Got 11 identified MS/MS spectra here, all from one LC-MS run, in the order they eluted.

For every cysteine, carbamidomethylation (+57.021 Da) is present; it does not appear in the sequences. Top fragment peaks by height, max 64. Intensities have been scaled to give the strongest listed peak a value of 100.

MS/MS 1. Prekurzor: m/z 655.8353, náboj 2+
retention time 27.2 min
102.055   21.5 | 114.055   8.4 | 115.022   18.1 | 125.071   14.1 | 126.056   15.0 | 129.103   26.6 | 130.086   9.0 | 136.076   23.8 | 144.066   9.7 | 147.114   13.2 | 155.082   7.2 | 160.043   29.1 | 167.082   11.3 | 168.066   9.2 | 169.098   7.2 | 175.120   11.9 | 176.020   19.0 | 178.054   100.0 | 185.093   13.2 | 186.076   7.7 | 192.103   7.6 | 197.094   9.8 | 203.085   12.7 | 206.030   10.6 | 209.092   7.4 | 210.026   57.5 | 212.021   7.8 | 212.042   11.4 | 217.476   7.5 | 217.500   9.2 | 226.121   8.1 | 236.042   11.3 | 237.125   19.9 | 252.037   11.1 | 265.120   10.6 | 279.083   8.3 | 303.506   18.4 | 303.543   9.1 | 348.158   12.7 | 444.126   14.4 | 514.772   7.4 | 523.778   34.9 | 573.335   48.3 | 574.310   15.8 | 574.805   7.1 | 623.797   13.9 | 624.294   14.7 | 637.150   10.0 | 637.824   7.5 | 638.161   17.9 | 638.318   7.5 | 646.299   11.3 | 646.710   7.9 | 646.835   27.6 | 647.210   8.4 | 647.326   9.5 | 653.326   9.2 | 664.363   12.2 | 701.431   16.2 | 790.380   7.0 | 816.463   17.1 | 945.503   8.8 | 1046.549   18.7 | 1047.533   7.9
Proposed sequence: YTTEDKPLSTR 0.99
Chemical formula: C56H91N15O21
Monoisotopic mass: 1309.6514 Da
Intensity explained: 31%
Fragment ions: 175.120 is y1 +R, 573.335 is y5, 701.431 is y6 +K, 816.463 is y7 +D, 945.503 is y8 +E, 1046.549 is y9 +T, 523.778 is y9^2, 574.310 is y10^2 +T, 265.120 is b2 +YT, 514.772 is y9-H2O^2, 348.158 is b3-H2O, 237.125 is a2, 646.835 is p-H2O^2, 647.326 is p-NH3^2, 102.055 is immonium E, 136.076 is immonium Y

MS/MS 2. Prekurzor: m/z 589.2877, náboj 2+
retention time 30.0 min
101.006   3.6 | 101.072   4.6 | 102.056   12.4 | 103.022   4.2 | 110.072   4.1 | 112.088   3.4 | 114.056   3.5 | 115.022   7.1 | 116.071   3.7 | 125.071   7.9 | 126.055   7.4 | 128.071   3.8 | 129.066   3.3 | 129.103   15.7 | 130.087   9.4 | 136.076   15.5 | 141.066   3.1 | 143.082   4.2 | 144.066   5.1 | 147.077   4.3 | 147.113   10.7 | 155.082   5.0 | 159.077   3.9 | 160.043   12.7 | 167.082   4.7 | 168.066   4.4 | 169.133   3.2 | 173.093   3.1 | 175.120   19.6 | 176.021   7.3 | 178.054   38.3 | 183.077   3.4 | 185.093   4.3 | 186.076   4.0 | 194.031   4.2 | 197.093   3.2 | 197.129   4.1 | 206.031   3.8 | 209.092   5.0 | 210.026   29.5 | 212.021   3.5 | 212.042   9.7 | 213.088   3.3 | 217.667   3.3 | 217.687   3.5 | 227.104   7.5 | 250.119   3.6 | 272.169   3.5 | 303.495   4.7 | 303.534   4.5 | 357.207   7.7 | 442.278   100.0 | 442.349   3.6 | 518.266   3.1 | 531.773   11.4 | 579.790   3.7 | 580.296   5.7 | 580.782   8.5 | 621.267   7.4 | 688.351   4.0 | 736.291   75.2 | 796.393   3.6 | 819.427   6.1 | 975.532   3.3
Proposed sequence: DAYDRDPGLR 0.85; or other 0.15
Chemical formula: C49H76N16O18
Monoisotopic mass: 1176.5523 Da
Intensity explained: 43%
Fragment ions: 175.120 is y1 +R, 442.278 is y4 +PGL, 357.207 is y6^2 +RD, 531.773 is y9^2 +AYD, 621.267 is b5, 736.291 is b6 +D, 159.077 is a2, 155.082 is int. PG, 185.093 is int. DP-CO, 213.088 is int. DP, 112.088 is immonium R-NH3, 136.076 is immonium Y

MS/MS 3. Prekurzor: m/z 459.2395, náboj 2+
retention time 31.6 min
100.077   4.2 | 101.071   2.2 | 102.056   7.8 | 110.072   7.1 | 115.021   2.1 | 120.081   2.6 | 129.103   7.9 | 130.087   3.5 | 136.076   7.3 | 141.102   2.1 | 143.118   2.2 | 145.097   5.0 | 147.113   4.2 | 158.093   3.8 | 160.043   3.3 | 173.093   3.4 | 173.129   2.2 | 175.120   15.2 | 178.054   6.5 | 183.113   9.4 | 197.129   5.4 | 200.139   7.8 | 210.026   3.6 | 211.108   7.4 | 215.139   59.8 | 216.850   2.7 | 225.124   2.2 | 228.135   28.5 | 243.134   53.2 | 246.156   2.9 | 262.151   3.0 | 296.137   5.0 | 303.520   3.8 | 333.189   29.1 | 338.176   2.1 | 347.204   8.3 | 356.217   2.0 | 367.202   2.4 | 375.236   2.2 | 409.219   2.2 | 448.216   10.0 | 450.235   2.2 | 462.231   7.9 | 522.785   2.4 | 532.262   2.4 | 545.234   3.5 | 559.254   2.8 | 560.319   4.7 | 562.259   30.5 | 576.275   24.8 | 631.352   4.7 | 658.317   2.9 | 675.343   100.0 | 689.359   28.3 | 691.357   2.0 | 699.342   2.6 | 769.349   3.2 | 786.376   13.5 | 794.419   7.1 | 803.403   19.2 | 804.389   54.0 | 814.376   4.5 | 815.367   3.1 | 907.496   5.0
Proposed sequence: IELNDGTR 0.99
Chemical formula: C37H64N12O15
Monoisotopic mass: 916.4614 Da
Intensity explained: 63%
Fragment ions: 175.120 is y1 +R, 333.189 is y3 +GT, 448.216 is y4 +D, 562.259 is y5 +N, 675.343 is y6 +L, 338.176 is y6^2, 804.389 is y7 +E, 243.134 is b2 +IE, 356.217 is b3 +L, 158.093 is y1-NH3, 545.234 is y5-NH3, 658.317 is y6-NH3, 786.376 is y7-H2O, 225.124 is b2-H2O, 215.139 is a2, 450.235 is p-H2O^2, 200.139 is int. LN-CO, 228.135 is int. LN, 102.056 is immonium E

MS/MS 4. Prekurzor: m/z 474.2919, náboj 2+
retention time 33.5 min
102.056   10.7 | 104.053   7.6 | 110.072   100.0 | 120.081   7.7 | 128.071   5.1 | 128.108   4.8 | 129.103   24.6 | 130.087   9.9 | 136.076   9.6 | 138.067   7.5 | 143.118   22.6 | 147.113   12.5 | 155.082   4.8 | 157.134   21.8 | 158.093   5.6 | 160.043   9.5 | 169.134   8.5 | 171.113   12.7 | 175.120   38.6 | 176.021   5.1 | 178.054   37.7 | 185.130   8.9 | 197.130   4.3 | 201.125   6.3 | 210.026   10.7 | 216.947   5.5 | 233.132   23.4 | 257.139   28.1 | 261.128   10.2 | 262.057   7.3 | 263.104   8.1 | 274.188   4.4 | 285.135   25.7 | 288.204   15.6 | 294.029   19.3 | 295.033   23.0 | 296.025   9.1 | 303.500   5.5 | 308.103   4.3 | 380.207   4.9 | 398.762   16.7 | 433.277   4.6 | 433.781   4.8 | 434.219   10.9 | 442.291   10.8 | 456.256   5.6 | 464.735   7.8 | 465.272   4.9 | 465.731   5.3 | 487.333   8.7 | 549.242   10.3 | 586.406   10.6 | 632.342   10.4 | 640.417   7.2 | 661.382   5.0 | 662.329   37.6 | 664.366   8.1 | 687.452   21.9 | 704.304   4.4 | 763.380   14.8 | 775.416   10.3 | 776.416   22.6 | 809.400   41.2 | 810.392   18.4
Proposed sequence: M[+15.9949]LTVAIKR 0.90
Chemical formula: C41H78N12O11S
Monoisotopic mass: 946.5634 Da
Intensity explained: 16%
Fragment ions: 175.120 is y1 +R, 487.333 is y4 +AIK, 586.406 is y5 +V, 687.452 is y6 +T, 261.128 is b2 +M[+15.9949]L, 158.093 is y1-NH3, 197.130 is b2-CH4SO, 233.132 is a2, 442.291 is p-CH4SO^2, 104.053 is immonium M

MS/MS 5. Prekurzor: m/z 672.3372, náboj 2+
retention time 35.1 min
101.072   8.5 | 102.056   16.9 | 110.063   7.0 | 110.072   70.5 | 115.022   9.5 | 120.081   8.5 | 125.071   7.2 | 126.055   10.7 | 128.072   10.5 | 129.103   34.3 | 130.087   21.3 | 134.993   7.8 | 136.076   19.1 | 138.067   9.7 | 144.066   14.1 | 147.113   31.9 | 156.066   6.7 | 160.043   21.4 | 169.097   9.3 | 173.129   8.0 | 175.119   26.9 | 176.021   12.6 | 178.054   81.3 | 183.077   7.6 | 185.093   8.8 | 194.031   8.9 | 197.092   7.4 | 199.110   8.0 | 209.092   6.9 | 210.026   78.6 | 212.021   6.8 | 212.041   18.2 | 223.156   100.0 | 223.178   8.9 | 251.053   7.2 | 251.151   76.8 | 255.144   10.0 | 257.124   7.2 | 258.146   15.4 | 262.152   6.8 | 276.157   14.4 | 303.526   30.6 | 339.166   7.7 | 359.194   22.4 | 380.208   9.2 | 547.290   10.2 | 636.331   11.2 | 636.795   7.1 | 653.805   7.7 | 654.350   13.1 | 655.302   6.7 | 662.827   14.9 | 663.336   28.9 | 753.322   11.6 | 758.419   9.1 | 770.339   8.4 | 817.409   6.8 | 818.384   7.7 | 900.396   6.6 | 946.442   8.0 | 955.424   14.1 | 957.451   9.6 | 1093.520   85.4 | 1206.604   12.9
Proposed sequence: HIFENEANIEK 0.99
Chemical formula: C59H90N16O20
Monoisotopic mass: 1342.6517 Da
Intensity explained: 48%
Fragment ions: 147.113 is y1 +K, 276.157 is y2 +E, 817.409 is y7, 946.442 is y8 +E, 1093.520 is y9 +F, 1206.604 is y10 +I, 251.151 is b2 +HI, 770.339 is b6, 955.424 is b8 +AN, 129.103 is y1-H2O, 130.087 is y1-NH3, 258.146 is y2-H2O, 380.208 is b3-H2O, 753.322 is b6-NH3, 223.156 is a2, 663.336 is p-H2O^2, 102.056 is immonium E, 110.072 is immonium H, 120.081 is immonium F

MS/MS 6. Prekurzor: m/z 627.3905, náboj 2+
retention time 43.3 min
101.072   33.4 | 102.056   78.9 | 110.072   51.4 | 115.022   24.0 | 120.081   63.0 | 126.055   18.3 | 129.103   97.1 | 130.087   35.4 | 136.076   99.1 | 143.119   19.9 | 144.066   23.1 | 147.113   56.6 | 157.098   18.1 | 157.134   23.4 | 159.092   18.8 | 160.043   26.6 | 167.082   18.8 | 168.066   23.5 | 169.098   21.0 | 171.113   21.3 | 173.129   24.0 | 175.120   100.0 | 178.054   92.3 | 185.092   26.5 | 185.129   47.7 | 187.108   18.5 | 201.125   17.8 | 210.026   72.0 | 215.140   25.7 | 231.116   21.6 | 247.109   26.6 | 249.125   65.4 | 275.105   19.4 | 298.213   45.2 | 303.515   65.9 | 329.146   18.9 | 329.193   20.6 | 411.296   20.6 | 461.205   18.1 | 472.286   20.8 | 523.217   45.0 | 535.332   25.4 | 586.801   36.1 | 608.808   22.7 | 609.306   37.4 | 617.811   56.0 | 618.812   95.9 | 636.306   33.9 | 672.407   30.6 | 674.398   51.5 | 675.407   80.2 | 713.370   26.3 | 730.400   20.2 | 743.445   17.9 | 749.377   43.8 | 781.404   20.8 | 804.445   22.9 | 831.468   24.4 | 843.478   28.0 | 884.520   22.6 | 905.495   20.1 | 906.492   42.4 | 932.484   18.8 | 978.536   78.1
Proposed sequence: IAIIIGSTRPGR 0.90
Chemical formula: C55H100N18O15
Monoisotopic mass: 1252.7616 Da
Intensity explained: 15%
Fragment ions: 175.120 is y1 +R, 329.193 is y3 +PG, 730.400 is y7, 843.478 is y8 +I, 535.332 is y10^2 +II, 185.129 is b2 +IA, 298.213 is b3 +I, 411.296 is b4 +I, 713.370 is y7-NH3, 157.134 is a2

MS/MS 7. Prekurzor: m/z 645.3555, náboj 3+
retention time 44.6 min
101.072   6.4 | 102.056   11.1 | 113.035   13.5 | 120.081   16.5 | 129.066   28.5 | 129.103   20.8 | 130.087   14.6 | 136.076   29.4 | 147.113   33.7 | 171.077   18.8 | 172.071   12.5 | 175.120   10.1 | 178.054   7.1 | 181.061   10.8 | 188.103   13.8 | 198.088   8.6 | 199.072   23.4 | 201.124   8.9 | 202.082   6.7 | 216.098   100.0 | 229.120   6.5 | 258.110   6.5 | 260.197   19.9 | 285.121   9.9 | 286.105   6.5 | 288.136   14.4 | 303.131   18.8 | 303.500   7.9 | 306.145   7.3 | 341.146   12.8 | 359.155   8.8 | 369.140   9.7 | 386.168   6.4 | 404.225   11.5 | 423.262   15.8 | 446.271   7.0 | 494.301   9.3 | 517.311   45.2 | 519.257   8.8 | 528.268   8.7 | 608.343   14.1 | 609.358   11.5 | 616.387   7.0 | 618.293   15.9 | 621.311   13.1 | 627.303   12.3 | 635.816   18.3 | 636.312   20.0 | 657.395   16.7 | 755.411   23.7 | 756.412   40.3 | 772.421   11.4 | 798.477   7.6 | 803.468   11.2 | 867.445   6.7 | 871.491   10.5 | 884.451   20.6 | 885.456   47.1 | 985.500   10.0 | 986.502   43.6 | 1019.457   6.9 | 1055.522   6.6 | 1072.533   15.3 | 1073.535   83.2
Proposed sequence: KALVVTADYENNVALSAR 0.90
Chemical formula: C84H140N24O28
Monoisotopic mass: 1933.0269 Da
Intensity explained: 18%
Fragment ions: 175.120 is y1 +R, 446.271 is y4 +LSA, 517.311 is y5 +A, 616.387 is y6 +V, 798.477 is b8, 1073.535 is b10-NH3, 102.056 is immonium E, 136.076 is immonium Y

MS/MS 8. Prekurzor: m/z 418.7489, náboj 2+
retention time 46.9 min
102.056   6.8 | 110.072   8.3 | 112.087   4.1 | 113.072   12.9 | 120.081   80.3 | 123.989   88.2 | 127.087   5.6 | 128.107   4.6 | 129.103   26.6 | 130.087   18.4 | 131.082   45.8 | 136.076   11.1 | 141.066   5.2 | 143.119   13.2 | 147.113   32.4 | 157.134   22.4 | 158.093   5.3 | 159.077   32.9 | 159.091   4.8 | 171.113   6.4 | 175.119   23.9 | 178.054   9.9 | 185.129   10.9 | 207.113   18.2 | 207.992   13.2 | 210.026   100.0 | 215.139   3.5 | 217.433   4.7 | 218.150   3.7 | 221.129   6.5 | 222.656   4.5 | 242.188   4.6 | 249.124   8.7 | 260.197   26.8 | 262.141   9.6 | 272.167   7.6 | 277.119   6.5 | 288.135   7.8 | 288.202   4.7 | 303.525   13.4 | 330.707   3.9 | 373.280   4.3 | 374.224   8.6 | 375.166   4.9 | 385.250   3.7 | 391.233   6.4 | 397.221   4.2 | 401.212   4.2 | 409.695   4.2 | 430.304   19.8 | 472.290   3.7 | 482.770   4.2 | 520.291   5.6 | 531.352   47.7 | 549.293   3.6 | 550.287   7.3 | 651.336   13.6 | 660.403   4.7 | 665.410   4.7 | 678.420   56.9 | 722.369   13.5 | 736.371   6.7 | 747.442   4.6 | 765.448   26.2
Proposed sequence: ASFTGILK 0.99
Chemical formula: C39H65N9O11
Monoisotopic mass: 835.4804 Da
Intensity explained: 50%
Fragment ions: 147.113 is y1 +K, 260.197 is y2 +L, 373.280 is y3 +I, 430.304 is y4 +G, 531.352 is y5 +T, 678.420 is y6 +F, 765.448 is y7 +S, 159.077 is b2 +AS, 129.103 is y1-H2O, 130.087 is y1-NH3, 242.188 is y2-H2O, 660.403 is y6-H2O, 330.707 is y6-H2O^2, 747.442 is y7-H2O, 374.224 is y7-H2O^2, 141.066 is b2-H2O, 288.135 is b3-H2O, 131.082 is a2, 143.119 is int. GI-CO, 171.113 is int. GI, 221.129 is int. FT-CO, 249.124 is int. FT, 120.081 is immonium F

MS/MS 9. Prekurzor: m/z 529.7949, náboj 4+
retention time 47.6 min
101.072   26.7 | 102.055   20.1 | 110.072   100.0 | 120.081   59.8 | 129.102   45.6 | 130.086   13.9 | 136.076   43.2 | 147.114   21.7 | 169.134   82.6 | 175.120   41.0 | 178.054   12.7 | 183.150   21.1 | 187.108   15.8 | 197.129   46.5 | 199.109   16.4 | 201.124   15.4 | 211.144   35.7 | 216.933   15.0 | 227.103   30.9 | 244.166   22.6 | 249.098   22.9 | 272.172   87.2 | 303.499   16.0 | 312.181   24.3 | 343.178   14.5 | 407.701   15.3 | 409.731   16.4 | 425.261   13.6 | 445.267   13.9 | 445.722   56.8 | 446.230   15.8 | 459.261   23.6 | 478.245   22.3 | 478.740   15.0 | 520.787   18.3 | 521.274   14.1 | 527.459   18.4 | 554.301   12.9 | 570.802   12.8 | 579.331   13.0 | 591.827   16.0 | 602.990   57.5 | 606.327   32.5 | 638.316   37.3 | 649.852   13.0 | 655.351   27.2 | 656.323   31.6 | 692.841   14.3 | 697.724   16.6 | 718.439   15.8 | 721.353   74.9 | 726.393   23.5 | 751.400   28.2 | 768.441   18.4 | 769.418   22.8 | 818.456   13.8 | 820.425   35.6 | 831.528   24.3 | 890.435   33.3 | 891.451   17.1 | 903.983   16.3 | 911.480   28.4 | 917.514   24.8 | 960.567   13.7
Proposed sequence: IPVPIVLHGGSGVPDDM[+15.9949]IRK 0.90
Chemical formula: C94H158N26O27S
Monoisotopic mass: 2115.1510 Da
Intensity explained: 24%
Fragment ions: 147.114 is y1 +K, 890.435 is y7, 445.722 is y7^2, 692.841 is y13^2, 903.983 is y17^2, 602.990 is y17^3, 211.144 is b2 +IP, 129.102 is y1-H2O, 130.086 is y1-NH3, 183.150 is a2, 110.072 is immonium H

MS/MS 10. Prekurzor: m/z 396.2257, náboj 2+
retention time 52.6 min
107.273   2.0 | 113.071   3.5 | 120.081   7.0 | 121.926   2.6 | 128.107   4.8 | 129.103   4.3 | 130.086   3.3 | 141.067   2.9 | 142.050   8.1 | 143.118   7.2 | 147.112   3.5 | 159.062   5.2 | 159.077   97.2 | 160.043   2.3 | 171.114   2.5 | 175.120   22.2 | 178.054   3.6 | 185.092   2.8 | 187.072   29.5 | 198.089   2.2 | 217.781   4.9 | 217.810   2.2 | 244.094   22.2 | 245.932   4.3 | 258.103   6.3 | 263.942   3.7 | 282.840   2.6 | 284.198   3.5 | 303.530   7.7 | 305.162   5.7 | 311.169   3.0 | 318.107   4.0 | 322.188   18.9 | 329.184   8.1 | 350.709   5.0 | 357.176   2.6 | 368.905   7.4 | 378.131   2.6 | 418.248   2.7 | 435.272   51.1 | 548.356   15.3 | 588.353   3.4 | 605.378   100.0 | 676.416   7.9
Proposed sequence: DAGLLFR 0.99
Chemical formula: C36H58N10O10
Monoisotopic mass: 790.4337 Da
Intensity explained: 80%
Fragment ions: 175.120 is y1 +R, 322.188 is y2 +F, 435.272 is y3 +L, 548.356 is y4 +L, 605.378 is y5 +G, 676.416 is y6 +A, 187.072 is b2 +DA, 244.094 is b3 +G, 357.176 is b4 +L, 305.162 is y2-NH3, 418.248 is y3-NH3, 588.353 is y5-NH3, 159.077 is a2, 329.184 is a4, 143.118 is int. GL-CO, 171.114 is int. GL, 284.198 is int. GLL, 120.081 is immonium F

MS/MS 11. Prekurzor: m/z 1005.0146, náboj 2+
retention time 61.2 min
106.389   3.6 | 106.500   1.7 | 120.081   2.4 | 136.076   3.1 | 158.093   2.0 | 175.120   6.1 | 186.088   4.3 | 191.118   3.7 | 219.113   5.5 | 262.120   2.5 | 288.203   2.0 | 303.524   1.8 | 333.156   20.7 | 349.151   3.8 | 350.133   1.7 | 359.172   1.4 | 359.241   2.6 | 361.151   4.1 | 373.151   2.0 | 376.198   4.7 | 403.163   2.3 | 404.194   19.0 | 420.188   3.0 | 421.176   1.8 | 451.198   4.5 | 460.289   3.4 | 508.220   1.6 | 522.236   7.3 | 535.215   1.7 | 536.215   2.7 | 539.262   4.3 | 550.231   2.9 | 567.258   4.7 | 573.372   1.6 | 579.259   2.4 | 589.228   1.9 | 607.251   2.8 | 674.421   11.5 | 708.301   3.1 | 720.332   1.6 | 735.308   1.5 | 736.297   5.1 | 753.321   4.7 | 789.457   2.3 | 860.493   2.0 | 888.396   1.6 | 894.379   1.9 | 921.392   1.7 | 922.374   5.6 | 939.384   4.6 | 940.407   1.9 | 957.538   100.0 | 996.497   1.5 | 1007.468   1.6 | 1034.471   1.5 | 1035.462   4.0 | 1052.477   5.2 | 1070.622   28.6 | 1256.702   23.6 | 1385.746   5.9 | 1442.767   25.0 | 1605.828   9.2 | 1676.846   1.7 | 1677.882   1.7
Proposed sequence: AFNAYGEWLPADTLTAIR 0.99
Chemical formula: C93H137N23O27
Monoisotopic mass: 2008.0054 Da
Intensity explained: 85%
Fragment ions: 175.120 is y1 +R, 288.203 is y2 +I, 359.241 is y3 +A, 460.289 is y4 +T, 573.372 is y5 +L, 674.421 is y6 +T, 860.493 is y8 +AD, 957.538 is y9 +P, 1070.622 is y10 +L, 1256.702 is y11 +W, 1385.746 is y12 +E, 1442.767 is y13 +G, 1605.828 is y14 +Y, 219.113 is b2 +AF, 333.156 is b3 +N, 404.194 is b4 +A, 567.258 is b5 +Y, 753.321 is b7 +GE, 1052.477 is b9 +WL, 158.093 is y1-NH3, 550.231 is b5-NH3, 607.251 is b6-NH3, 735.308 is b7-H2O, 736.297 is b7-NH3, 921.392 is b8-H2O, 922.374 is b8-NH3, 1034.471 is b9-H2O, 1035.462 is b9-NH3, 191.118 is a2, 376.198 is a4, 539.262 is a5, 996.497 is p-NH3^2, 186.088 is int. NA, 262.120 is int. FN, 349.151 is int. NAY, 350.133 is int. YGE, 373.151 is int. GEW, 536.215 is int. YGEW, 120.081 is immonium F, 136.076 is immonium Y

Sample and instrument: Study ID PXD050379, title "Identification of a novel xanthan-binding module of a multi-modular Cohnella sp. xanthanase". The sample under study is from Cohnella sp. Sample details: strain: 56 VKM B-36720; genome: JAZDQE000000000; material: culture supernatant (secretome); extract: in-gel tryptic digest. Digested with trypsin. Instrument: Q Exactive HF; fragmentation: HCD.